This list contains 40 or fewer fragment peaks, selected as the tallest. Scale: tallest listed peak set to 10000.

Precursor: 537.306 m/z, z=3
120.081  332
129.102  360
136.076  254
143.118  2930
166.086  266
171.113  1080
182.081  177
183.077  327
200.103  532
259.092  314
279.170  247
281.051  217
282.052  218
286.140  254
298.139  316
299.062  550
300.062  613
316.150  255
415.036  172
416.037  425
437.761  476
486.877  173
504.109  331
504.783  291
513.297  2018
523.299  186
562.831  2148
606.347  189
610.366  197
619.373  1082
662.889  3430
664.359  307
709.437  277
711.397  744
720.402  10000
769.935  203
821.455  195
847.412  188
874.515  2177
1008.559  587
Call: AVDSLVPIGRGQREL - 90%
Formula: C69H120N22O22
Calculated mass: 1608.8948 Da
Measured neutral mass: 1608.896 Da
Interpreted peaks:
a2	143.118
b2	171.113
b3	286.140
internal DSL-H2O	298.139
internal DSL	316.150
y9-NH3++	504.783
y9++	513.297
y10++	562.831
y11-H2O++	610.366
y11++	619.373
y12++	662.889
y13-H2O++	711.397
y13++	720.402
y14++	769.935
y9-NH3	1008.559

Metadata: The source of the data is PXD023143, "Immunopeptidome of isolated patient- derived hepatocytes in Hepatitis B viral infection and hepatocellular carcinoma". Source species: Homo sapiens. The experiment did not involve protease digestion of the sample. Data were collected with HCD fragmentation on Orbitrap Fusion Lumos.